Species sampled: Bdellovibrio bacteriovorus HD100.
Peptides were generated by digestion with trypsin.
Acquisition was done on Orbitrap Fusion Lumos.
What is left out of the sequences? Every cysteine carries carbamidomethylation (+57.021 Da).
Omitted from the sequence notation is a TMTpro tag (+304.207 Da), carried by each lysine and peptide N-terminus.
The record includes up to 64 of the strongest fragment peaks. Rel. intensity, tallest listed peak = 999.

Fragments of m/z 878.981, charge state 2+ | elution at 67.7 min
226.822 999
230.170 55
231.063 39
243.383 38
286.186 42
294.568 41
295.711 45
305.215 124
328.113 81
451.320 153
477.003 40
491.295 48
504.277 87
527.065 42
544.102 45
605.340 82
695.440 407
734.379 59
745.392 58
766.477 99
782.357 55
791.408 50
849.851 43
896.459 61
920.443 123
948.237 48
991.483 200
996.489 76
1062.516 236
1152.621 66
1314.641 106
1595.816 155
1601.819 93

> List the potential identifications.
WNEGEAAPFK [secure, 99%]

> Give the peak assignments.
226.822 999 none
230.170 55 none
231.063 39 none
243.383 38 none
286.186 42 none
294.568 41 none
295.711 45 none
305.215 124 whole tag
328.113 81 none
451.320 153 y1
477.003 40 none
491.295 48 b1
504.277 87 none
527.065 42 none
544.102 45 none
605.340 82 b2
695.440 407 y3
734.379 59 b3
745.392 58 none
766.477 99 y4
782.357 55 none
791.408 50 none
849.851 43 none
896.459 61 none
920.443 123 b5
948.237 48 none
991.483 200 b6
996.489 76 none
1062.516 236 b7
1152.621 66 y8
1314.641 106 none
1595.816 155 none
1601.819 93 none